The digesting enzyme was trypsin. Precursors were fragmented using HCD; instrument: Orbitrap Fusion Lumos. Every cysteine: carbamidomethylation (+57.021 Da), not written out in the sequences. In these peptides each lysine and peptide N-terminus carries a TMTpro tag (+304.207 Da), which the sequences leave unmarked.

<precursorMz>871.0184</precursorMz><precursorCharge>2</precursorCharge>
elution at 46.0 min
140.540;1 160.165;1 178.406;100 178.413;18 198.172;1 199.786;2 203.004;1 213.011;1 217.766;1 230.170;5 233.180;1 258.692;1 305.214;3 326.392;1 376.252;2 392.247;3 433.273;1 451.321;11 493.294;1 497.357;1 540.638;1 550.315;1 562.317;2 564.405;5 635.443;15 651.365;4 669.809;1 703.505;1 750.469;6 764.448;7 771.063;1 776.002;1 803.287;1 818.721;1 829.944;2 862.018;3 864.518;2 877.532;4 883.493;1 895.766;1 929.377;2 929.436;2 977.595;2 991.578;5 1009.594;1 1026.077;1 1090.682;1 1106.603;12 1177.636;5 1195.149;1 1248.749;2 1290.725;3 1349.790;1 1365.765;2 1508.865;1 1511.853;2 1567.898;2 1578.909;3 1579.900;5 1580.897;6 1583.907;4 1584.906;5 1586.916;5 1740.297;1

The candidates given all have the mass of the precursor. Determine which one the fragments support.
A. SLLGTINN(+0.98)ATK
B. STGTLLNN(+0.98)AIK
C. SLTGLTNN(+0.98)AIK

Answer: B

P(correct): 99%
Marked peaks: intact tag 305.214 | b1 392.247 | y1 451.321 | b2 493.294 | b3 550.315 | y2 564.405 | y3 635.443 | b4 651.365 | y4 750.469 | b5 764.448 | parent-H2O(2+) 862.018 | y5 864.518 | b6 877.532 | y6 977.595 | b7 991.578 | y7 1090.682 | b8 1106.603 | b9 1177.636 | y9 1248.749 | b10 1290.725 | y10 1349.790